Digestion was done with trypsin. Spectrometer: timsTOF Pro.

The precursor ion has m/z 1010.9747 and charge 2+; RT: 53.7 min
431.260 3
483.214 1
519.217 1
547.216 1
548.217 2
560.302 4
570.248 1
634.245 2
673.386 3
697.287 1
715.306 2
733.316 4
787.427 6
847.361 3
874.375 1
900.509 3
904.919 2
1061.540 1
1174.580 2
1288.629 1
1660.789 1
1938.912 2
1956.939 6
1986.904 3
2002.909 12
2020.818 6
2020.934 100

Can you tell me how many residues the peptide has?
A total of 19 residues.

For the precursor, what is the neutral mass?
With 1.00728 as the proton mass, (m/z − 1.00728) × 2 = 2019.935 Da.

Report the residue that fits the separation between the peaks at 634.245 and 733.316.
The gap amounts to 99.071; the matching residue is valine (V) at residue mass 99.068.

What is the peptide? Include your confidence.
GGVM[+15.9949]GESVNNC[+57.0215]LNLEGINK [99%]

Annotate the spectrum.
y4 (431.260) | y5 (560.302) | y6 (673.386) | y7 (787.427) | y8 (900.509) | y10 (1174.580) | y11 (1288.629) | y15 (1660.789) | b6 (547.216) | b7 (634.245) | b8 (733.316) | b9 (847.361) | b6-CH4SO (483.214) | b7-CH4SO (570.248) | b8-H2O (715.306) | a6 (519.217) | parent (2020.934)

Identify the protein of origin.
Complement component 4 (A0A8C1ZHZ7, Cyprinus carpio), residues 969 to 987; number of other genes with the same peptide: 7.

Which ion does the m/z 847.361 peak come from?
Identity of m/z 847.361: b9 - the first 9 residues (GGVMGESVN), charge 1+.